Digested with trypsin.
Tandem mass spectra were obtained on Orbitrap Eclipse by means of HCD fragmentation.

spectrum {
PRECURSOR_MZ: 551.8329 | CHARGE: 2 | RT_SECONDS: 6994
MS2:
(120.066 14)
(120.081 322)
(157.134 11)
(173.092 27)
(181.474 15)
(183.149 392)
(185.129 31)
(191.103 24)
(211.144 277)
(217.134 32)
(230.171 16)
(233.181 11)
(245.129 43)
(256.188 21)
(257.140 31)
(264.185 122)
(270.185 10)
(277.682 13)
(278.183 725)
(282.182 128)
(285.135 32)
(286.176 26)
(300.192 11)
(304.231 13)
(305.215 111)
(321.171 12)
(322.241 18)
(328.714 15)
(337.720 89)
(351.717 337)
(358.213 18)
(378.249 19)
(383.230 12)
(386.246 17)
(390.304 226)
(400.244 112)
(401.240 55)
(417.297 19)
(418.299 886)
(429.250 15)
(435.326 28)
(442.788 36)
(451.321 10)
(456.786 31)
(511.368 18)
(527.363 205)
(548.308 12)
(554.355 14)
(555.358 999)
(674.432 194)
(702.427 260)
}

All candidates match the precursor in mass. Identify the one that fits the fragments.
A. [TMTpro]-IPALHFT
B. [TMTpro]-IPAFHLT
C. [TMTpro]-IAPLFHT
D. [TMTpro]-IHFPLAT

Option D: [TMTpro]-IHFPLAT. How many b and y ions does each candidate match? 2 for A, 2 for B, 2 for C and 9 for D.

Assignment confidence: confident
Labelled peaks: 120.066 = y1; 191.103 = y2; 401.240 = y4; 548.308 = y5; 418.299 = b1; 555.358 = b2; 702.427 = b3; 400.244 = b4++; 456.786 = b5++; 173.092 = y2-H2O; 286.176 = y3-H2O; 383.230 = y4-H2O; 390.304 = a1; 527.363 = a2; 674.432 = a3; 157.134 = LA-CO internal; 183.149 = PL-CO internal; 185.129 = LA internal; 211.144 = PL internal; 217.134 = FP-CO internal; 245.129 = FP internal; 257.140 = HF-CO internal; 282.182 = PLA internal; 285.135 = HF internal; 358.213 = FPL internal; 429.250 = FPLA internal; 120.081 = imm(F); 305.215 = cleaved tag